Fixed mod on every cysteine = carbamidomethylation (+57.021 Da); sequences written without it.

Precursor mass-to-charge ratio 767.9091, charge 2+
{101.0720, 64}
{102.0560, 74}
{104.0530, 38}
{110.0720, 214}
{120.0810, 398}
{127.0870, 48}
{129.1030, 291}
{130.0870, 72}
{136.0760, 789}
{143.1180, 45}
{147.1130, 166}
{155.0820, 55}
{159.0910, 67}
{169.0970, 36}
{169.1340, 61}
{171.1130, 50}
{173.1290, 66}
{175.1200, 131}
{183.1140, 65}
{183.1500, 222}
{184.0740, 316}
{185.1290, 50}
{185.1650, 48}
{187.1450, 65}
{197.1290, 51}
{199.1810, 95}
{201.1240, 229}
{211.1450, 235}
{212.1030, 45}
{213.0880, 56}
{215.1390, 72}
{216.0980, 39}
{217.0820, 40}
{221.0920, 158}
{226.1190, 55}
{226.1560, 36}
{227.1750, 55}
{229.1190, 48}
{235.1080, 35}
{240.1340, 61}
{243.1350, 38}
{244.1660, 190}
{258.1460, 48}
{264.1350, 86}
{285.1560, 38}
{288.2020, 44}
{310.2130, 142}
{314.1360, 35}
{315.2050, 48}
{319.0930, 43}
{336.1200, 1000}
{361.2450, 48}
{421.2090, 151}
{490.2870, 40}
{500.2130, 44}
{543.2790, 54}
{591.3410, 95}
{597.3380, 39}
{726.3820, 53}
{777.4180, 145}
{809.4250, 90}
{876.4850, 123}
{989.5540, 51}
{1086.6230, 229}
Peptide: YGDIPIVWTETIK
Certainty: 0.99
Modified residues: none
Intensity explained: 46%
Backbone bonds with an ion: 9 of 12
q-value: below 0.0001
Precursor neutral mass: 1533.804 Da
Stretches of unproven order: Y1-G2, P5-I6, T11-I12
Ion assignments: immonium E at 102.0560 | y_1-H2O at 129.1030 | y_1-NH3 at 130.0870 | immonium Y at 136.0760 | y_1 at 147.1130 | immonium W at 159.0910 | b_2 at 221.0920 | internal PIV at 310.2130 | b_3 at 336.1200 | y_3 at 361.2450 | y_4 at 490.2870 | y_5 at 591.3410 | internal PIVWT at 597.3380 | internal PIVWTE at 726.3820 | y_6 at 777.4180 | y_7 at 876.4850 | y_9 at 1086.6230

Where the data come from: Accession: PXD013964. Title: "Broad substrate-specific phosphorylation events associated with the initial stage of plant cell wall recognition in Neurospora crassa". Organism(s): Neurospora crassa. Recorded for this sample: strain: FGSC 2489; genotype: wild type; medium: Vogel's salts, pre-grown on 2% sucrose; treatment: D-xylose; dose: 2 mM; time: 2 minute. Protease used: trypsin. MS used: Q Exactive.